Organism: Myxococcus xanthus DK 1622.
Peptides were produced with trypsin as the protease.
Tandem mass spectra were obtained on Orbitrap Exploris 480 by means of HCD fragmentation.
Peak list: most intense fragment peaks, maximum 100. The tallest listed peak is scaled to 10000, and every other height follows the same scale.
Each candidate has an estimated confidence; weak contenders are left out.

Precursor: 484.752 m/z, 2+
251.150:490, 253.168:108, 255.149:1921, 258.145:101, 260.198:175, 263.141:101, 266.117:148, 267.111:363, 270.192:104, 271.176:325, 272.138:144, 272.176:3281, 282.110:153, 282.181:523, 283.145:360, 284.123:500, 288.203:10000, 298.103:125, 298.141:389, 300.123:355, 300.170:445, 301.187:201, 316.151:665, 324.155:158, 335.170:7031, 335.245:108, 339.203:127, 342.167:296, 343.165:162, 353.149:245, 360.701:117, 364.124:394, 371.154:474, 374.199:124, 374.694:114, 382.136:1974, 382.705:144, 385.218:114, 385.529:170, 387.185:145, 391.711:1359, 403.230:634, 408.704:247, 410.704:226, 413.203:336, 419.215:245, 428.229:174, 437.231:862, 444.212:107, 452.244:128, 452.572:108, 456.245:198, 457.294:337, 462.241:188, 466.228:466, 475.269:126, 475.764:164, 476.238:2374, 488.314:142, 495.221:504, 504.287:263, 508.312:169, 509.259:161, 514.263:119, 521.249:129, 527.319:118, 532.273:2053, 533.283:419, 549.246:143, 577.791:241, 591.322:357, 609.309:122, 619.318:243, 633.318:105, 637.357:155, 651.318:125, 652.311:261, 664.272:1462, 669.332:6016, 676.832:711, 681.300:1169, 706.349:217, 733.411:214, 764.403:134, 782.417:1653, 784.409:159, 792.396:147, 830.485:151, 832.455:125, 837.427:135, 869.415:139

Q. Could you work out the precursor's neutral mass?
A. Result 967.489 Da; calc: (m/z − 1.00728) × 2.

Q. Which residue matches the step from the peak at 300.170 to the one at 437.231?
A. The residue matching the gap of 137.061 is histidine (H), residue mass 137.059.

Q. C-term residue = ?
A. R, arginine.

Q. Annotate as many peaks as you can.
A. 251.150 = internal LH, 267.111 = internal HE, 270.192 = y2-H2O, 271.176 = y2-NH3, 272.176 = a2, 288.203 = y2, 300.170 = b2, 335.170 = y5 2+, 364.124 = internal HED-H2O, 382.136 = internal HED, 382.705 = y6-H2O 2+, 385.218 = y3-H2O, 391.711 = y6 2+, 403.230 = y3, 437.231 = b3, 476.238 = precursor-NH3 2+, 495.221 = internal LHED, 514.263 = y4-H2O, 532.273 = y4, 651.318 = y5-H2O, 652.311 = y5-NH3, 669.332 = y5, 681.300 = b5, 764.403 = y6-H2O, 782.417 = y6

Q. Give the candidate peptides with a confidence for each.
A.
- WLHEDIR (prob. 0.99)

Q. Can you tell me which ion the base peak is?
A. m/z 288.203 = y2; the last 2 residues (IR), charge 1+.

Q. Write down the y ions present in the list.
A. y2, y3, y4, y5 and y6.